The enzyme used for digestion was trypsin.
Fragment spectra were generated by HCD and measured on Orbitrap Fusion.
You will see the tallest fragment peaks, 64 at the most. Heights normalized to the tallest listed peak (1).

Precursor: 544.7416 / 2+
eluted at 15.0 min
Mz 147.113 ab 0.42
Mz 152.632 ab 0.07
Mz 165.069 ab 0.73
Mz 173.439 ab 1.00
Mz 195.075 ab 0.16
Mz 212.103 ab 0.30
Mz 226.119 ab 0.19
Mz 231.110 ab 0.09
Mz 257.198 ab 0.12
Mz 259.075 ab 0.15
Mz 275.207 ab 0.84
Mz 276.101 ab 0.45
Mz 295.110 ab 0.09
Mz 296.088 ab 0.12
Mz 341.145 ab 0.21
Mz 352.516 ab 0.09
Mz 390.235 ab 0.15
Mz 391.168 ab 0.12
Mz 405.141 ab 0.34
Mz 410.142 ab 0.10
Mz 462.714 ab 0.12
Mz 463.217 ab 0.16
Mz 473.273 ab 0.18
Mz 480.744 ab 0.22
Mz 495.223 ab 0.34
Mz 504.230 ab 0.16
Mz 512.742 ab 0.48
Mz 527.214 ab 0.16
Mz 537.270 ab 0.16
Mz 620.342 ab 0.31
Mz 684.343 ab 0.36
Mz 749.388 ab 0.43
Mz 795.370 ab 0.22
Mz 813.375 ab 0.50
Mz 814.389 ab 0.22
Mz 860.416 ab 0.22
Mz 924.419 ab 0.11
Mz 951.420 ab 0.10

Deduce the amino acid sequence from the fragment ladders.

For precursor m/z 544.7416 and charge 2+: neutral mass 1087.469 Da.

We read the y series from the C-terminus, starting from water plus a proton (19.018):
y1 147.113: +128.095 = K
y2 275.207: +128.094 = K
y3 390.235: +115.028 = D
y4 537.270: +147.035 = M(+15.99)
y5 684.343: +147.073 = F
y6 813.375: +129.032 = E
How far from the last y ion to MH+? 275.10 = a gap that fits M(+15.99) + Q (order open)

The b series goes from the N-terminus, and its starting value is a proton (1.007):
b2 276.101: +275.094 = a gap that fits M(+15.99) + Q (order open)
b3 405.141: +129.040 = E

Reading, N- to C-terminus: <275.094>EFM[+15.9949]DKK (unresolved stretches are given as masses).

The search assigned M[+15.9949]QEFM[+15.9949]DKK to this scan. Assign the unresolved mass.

M[+15.9949]Q weighs 275.094, for the gap of 275.094.
The peptide's calculated mass is 1087.468 Da.

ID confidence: 99%
Fragment matches:
y2 275.21
y6 813.38
precursor-CH4SO 2+ 512.74
b2 276.10
y6-CH4SO 749.39
y1 147.11
y5 684.34
b3 405.14
y5-CH4SO 620.34
b2-CH4SO 212.10
y6-H2O 795.37
b3-CH4SO 341.15
y4-CH4SO 473.27
y4 537.27
b2-NH3 259.08
y3 390.24
y7-NH3 2+ 462.71
y2-H2O 257.20
M[+15.9949]DK internal 391.17
y7-NH3 924.42
FM[+15.9949]D internal 410.14